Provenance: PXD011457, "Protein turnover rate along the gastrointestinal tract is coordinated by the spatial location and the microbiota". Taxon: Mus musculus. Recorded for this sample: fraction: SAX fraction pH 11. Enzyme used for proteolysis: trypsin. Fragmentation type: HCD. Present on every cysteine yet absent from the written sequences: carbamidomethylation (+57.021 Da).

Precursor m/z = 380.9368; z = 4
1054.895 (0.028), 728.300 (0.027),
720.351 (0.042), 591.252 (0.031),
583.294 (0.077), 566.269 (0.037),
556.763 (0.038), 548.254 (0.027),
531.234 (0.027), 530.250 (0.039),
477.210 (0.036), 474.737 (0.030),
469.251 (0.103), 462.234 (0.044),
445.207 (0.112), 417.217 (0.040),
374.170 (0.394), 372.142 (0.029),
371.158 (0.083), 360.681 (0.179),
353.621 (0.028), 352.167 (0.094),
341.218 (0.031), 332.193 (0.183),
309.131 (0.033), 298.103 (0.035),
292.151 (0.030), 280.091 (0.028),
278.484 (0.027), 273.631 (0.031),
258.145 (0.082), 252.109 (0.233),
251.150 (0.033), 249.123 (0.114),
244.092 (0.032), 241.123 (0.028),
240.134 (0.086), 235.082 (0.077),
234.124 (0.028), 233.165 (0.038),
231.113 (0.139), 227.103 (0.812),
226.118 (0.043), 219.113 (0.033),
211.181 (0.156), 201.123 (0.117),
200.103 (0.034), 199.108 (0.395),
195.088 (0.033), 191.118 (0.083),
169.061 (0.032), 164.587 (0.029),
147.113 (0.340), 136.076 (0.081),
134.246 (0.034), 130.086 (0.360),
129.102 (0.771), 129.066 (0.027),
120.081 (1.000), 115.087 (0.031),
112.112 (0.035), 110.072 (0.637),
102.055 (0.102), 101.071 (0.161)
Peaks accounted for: Imm-Q 101.071, Imm-E 102.055, Imm-H 110.072, Imm-F 120.081, y1-H2O 129.102, y1-NH3 130.086, y1 147.113, internal FA-CO 191.118, internal HG 195.088, a2 199.108, internal AQ 200.103, internal FA 219.113, b2 227.103, internal QD 244.092, internal LH 251.150, internal HN 252.109, y2-NH3 258.145, y7 3+ 278.484, y5 2+ 292.151, internal NHG 309.131, y3 332.193, y6-NH3 2+ 352.167, y6 2+ 360.681, b3 374.170, b4 445.207, y4 469.251, y8 2+ 474.737, y9-NH3 2+ 530.250, y5-NH3 566.269, y5 583.294, y6 720.351
Suggested sequence: PEFAQDLHNHGQK 99%
Modified residues: none
Molecular formula: C66H97N21O21
Intensity explained: 80%
Cleavages seen: 10 of 12
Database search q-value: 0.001
Neutral mass: 1519.718 Da
Cleavage: one end was not made by the enzyme